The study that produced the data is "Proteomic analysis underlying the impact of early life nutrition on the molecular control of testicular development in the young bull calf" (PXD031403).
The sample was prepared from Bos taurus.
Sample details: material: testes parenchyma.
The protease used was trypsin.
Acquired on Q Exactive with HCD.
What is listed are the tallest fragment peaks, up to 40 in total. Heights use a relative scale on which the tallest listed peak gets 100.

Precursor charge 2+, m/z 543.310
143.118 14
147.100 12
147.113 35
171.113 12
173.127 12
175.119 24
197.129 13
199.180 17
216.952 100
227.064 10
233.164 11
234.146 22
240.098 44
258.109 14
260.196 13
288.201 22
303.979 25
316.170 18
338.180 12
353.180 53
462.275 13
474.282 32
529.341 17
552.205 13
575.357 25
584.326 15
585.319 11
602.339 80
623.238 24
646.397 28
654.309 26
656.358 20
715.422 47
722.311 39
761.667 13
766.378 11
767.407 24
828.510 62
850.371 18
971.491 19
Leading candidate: EQLIQWLR
Assignment confidence: 99%
PTMs: none; Theoretical neutral mass: 1084.6029 Da; Share of listed intensity explained: 40%; Bond coverage: 6 of 7; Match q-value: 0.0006; From protein: Golgin A4 (GOLGA4, A0A3Q1N365); Organism: Bos taurus; Observed mass: 1084.605 Da
Peak identities:
- y1, 175.119
- y2, 288.201
- y3, 474.282
- y4, 602.339
- y5, 715.422
- y6, 828.510
- b2, 258.109
- y4-H2O, 584.326
- y4-NH3, 585.319
- b2-H2O, 240.098
- b3-H2O, 353.180